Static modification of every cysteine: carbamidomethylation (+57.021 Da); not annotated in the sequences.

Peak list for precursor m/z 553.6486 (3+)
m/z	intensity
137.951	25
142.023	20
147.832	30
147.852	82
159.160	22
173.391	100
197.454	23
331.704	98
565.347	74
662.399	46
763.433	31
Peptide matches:
#1 FLLFELFSPPVPPR: about even, 60%
Measured neutral mass: 1657.924 Da
Explained peaks: 331.70 [y6++], 565.35 [y5], 662.40 [y6], 763.43 [b6]

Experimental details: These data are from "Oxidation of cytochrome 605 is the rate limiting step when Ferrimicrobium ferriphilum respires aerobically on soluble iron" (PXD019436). Sample: Ferrimicrobium acidiphilum DSM 19497. For digestion, trypsin was used. Note that the data were acquired on Orbitrap Fusion with HCD fragmentation.